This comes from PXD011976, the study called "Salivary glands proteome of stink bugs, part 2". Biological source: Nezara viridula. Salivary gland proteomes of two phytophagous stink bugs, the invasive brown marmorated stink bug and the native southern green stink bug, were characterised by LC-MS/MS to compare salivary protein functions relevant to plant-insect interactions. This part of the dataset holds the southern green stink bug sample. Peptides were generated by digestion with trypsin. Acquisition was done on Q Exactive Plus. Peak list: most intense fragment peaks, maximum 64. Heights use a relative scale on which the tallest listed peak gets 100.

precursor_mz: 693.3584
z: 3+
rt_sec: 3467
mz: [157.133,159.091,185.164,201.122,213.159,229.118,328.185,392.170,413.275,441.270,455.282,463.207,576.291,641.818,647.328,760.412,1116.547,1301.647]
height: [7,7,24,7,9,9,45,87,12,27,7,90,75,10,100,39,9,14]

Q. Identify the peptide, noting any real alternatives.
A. VLDILGNEFDTTLALAGC[+57.0215]R (0.99)

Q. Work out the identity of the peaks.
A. y(6) = 647.328 | y(4) = 463.207 | y(3) = 392.170 | y(5) = 576.291 | b(3) = 328.185 | y(7) = 760.412 | b(4) = 441.270 | a(2) = 185.164 | a(4) = 413.275 | internal LD = 229.118 | b(10) = 1116.547 | b(2) = 213.159 | internal LDIL = 455.282 | internal LD-CO = 201.122

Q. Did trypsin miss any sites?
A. No, none.

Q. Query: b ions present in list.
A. b2, b3, b4 and b10.

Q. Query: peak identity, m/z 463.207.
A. m/z 463.207 is labelled y(4), which refers to the last 4 residues (AGCR), charge 1+.

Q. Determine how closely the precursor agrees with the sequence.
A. Calculated m/z 693.3577 implies an error of +1.0 ppm.